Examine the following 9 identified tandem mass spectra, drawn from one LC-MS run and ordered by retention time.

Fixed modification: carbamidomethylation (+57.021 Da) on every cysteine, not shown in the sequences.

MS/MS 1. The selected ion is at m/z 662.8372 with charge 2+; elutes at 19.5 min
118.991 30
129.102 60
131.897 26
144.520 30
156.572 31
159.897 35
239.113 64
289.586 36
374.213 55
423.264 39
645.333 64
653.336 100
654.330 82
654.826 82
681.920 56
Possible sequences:
1) HTVNIDRDQAR (confidence 90%)
Formula: C53H89N21O19; Explained intensity: 44%; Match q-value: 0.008
Interpreted peaks: 239.113: b2 | 374.213: y3 | 645.333: y5 | 654.330: prec-NH3++ | 654.826: prec-NH3++ isotope

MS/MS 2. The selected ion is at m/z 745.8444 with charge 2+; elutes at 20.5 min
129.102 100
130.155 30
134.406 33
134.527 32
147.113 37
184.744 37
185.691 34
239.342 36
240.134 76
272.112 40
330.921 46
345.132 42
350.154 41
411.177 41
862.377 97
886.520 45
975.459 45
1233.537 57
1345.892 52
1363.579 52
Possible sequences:
1) KEEEIAEEQEEK (confidence 90%)
Formula: C61H99N15O28; Explained intensity: 42%; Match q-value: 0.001
Interpreted peaks: 129.102: y1-H2O | 147.113: y1 | 240.134: b2-H2O | 862.377: y7 | 975.459: y8 | 1233.537: y10

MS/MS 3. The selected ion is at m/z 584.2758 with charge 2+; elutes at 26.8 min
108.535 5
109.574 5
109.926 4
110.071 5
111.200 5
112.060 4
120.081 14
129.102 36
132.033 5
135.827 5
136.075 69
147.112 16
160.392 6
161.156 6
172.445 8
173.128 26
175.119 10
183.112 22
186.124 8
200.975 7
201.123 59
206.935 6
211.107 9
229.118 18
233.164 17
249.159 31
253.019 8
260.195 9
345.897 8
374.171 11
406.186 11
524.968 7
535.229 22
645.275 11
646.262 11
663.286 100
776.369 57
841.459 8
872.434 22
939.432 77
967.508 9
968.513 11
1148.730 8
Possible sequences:
1) EVYIQECAR (confidence 99%)
Formula: C49H78N14O17S; Explained intensity: 58%; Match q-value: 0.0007
Interpreted peaks: 136.075: Imm-Y | 175.119: y1 | 201.123: a2 | 211.107: b2-H2O | 229.118: b2 | 374.171: b3-H2O | 406.186: y3 | 535.229: y4 | 645.275: y5-H2O | 646.262: y5-NH3 | 663.286: y5 | 776.369: y6 | 939.432: y7

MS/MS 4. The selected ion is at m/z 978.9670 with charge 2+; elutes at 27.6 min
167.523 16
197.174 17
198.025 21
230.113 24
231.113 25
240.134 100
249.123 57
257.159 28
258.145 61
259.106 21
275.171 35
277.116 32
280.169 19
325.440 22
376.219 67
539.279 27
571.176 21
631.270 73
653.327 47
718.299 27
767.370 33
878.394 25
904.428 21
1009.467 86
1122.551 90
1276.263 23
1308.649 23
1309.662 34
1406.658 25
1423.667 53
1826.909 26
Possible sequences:
1) EFEKDSVINQNNYTQK (confidence 99%)
Formula: C84H129N23O31; Explained intensity: 74%; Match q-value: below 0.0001
Interpreted peaks: 230.113: int TQ | 249.123: a2 | 257.159: y2-H2O | 258.145: y2-NH3 | 259.106: b2-H2O | 275.171: y2 | 277.116: b2 | 376.219: y3 | 539.279: y4 | 631.270: b5-H2O | 653.327: y5 | 718.299: b6-H2O | 767.370: y6 | 878.394: y7-NH3 | 1009.467: y8 | 1122.551: y9 | 1308.649: y11 | 1309.662: y11 isotope | 1406.658: y12-NH3 | 1423.667: y12

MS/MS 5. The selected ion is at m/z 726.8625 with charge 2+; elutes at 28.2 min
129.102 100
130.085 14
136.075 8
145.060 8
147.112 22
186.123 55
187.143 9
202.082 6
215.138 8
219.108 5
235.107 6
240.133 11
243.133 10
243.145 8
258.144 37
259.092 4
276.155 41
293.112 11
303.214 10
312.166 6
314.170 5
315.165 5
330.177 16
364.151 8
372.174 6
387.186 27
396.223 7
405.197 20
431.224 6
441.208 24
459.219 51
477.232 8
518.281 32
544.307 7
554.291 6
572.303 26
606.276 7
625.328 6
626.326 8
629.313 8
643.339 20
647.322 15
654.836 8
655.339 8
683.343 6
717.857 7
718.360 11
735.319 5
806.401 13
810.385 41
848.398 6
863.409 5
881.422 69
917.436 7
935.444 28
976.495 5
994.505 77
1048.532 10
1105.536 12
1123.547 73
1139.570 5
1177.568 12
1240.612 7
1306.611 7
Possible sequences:
1) SGGKELAYELEEK (confidence 99%)
Formula: C63H101N15O24; Explained intensity: 91%; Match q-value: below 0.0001
Interpreted peaks: 129.102: y1-H2O | 130.085: y1-NH3 | 136.075: Imm-Y | 145.060: b2 | 147.112: y1 | 186.123: int GK | 202.082: b3 | 215.138: int EL-CO | 235.107: int AY | 243.133: int EL | 243.145: int GGK | 258.144: y2-H2O | 259.092: int EE | 276.155: y2 | 293.112: int YE | 312.166: b4-H2O | 314.170: int ELA | 315.165: int GKE | 330.177: b4 | 364.151: int AYE | 372.174: int ELE | 387.186: y3-H2O | 405.197: y3 | 431.224: a5 | 459.219: b5 | 477.232: int ELAY | 518.281: y4 | 544.307: a6 | 554.291: b6-H2O | 572.303: b6 | 625.328: b7-H2O | 626.326: y10++ | 629.313: y5-H2O | 643.339: b7 | 647.322: y5 | 654.836: y11++ | 655.339: y11++ isotope | 683.343: y12++ | 717.857: prec-H2O++ | 718.360: prec-H2O++ isotope | 806.401: b8 | 810.385: y6 | 863.409: y7-H2O | 881.422: y7 | 917.436: b9-H2O | 935.444: b9 | 976.495: y8-H2O | 994.505: y8 | 1048.532: b10 | 1105.536: y9-H2O | 1123.547: y9 | 1177.568: b11 | 1306.611: b12

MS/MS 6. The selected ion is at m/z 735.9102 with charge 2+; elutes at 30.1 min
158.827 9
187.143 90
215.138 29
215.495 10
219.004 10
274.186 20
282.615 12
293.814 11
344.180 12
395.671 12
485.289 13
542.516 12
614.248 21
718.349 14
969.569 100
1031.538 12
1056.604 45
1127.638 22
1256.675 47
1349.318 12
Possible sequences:
1) TIEASPIEKVEVR (confidence 90%)
Formula: C64H111N17O22; Explained intensity: 74%; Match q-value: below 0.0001
Interpreted peaks: 187.143: a2 | 215.138: b2 | 274.186: y2 | 344.180: b3 | 485.289: y8++ | 969.569: y8 | 1056.604: y9 | 1127.638: y10 | 1256.675: y11

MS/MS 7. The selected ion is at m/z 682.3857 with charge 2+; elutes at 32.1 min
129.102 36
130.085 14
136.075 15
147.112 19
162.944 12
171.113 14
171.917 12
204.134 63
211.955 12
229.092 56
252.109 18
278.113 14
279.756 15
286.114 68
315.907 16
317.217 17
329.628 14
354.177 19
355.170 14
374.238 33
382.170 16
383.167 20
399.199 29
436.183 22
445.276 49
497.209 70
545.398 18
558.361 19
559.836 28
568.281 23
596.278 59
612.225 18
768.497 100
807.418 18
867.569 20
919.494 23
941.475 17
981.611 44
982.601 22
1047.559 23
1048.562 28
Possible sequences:
1) SGTHNVPLIAGLGK (confidence 99%)
Formula: C60H102N18O18; Explained intensity: 64%; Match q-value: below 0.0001
Interpreted peaks: 129.102: y1-H2O | 130.085: y1-NH3 | 147.112: y1 | 171.113: int GL | 204.134: y2 | 252.109: int HN | 317.217: y3 | 355.170: a4 | 374.238: y4 | 383.167: b4 | 445.276: y5 | 497.209: b5 | 558.361: y6 | 559.836: y11++ | 568.281: a6 | 596.278: b6 | 768.497: y8 | 867.569: y9 | 919.494: b9 | 981.611: y10 | 1047.559: b11 | 1048.562: b11 isotope

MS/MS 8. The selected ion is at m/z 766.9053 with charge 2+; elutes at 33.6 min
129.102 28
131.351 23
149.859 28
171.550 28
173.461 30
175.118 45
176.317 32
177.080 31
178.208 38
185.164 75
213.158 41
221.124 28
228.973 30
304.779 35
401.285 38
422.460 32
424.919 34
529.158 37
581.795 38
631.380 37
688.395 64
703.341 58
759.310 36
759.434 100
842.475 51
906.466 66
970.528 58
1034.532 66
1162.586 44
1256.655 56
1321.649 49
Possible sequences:
1) VLGTQQM(+15.99)AGTELLR (confidence 99%)
Formula: C64H113N19O22S; Explained intensity: 57%; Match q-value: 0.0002
Interpreted peaks: 175.118: y1 | 185.164: a2 | 213.158: b2 | 401.285: y3 | 581.795: y10++ | 631.380: y5 | 688.395: y6 | 759.434: y7 | 842.475: y8-CH4SO | 906.466: y8 | 970.528: y9-CH4SO | 1034.532: y9 | 1162.586: y10 | 1256.655: y12-CH4SO

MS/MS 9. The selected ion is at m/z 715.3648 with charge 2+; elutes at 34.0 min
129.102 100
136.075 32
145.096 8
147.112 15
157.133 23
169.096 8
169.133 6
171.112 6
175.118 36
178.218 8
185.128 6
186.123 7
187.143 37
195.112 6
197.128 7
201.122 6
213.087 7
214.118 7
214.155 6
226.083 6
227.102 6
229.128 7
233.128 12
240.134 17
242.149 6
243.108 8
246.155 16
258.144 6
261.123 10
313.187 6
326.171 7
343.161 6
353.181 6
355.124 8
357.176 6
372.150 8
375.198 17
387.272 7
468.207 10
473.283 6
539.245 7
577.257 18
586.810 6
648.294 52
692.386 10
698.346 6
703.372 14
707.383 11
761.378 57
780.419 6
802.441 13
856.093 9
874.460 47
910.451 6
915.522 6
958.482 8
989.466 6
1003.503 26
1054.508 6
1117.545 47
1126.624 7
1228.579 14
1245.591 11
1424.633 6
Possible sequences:
1) ALQNELLASDEAR (confidence 99%)
Formula: C59H100N18O23; Explained intensity: 45%; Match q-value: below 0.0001
Interpreted peaks: 157.133: a2 | 175.118: y1 | 185.128: b2 | 214.155: int LQ-CO | 229.128: y2-NH3 | 242.149: int LQ | 243.108: int QN | 246.155: y2 | 313.187: b3 | 357.176: int NEL | 372.150: int QNE | 375.198: y3 | 539.245: b5-NH3 | 577.257: y5 | 648.294: y6 | 761.378: y7 | 874.460: y8 | 1003.503: y9 | 1117.545: y10 | 1228.579: y11-NH3

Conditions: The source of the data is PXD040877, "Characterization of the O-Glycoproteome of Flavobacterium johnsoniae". Organism(s): Flavobacterium johnsoniae UW101. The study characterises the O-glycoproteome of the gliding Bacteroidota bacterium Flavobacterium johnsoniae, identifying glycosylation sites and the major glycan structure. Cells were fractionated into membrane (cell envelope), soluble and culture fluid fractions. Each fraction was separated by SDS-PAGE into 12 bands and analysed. Experimental condition: strain: UW101; extract: SDS-PAGE gel bands, trypsin digest. Proteins were subjected to digestion with trypsin. For these measurements the instrument was Orbitrap Fusion Lumos.